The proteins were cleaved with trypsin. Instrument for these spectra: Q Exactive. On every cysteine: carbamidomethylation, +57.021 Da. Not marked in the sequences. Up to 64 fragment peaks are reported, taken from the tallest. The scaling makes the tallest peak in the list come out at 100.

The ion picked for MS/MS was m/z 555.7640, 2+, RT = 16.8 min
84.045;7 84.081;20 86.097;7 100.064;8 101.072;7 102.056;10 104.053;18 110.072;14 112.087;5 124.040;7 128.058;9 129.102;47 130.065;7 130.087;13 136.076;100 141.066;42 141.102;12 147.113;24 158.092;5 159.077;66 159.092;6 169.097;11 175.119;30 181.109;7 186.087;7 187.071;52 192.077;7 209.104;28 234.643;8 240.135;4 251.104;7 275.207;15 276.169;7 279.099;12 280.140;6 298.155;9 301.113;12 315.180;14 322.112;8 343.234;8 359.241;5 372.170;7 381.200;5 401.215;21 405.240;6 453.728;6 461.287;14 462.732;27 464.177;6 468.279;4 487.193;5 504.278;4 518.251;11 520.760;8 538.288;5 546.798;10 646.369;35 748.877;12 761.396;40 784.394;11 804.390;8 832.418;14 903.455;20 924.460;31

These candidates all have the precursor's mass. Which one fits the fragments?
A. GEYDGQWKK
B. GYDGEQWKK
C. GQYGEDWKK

The answer is A. Matched fragment ions of the b and y series: 9 for A, 3 for B and 4 for C.

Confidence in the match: very high
Labelled peaks:
84.045	immonium E-H2O
84.081	immonium K-NH3
101.072	immonium Q
102.056	immonium E
129.102	y1-H2O
130.087	y1-NH3
136.076	immonium Y
147.113	y1
158.092	internal GQ-CO
159.077	a2
159.092	immonium W
186.087	internal GQ
187.071	b2
251.104	internal YD-CO
275.207	y2
279.099	internal YD
301.113	internal DGQ
315.180	internal WK
372.170	internal GQW
381.200	y6++
453.728	y7-H2O++
461.287	y3
462.732	y7++
464.177	internal YDGQ
487.193	internal DGQW
518.251	y8-H2O++
646.369	y5
761.396	y6
924.460	y7
Likely interfering peptide: AHASGVDDLAR (2+, m/z 556.28): y1 175.119, b2 209.104, b3 280.140, y3 359.241, y8 832.418, y9 903.455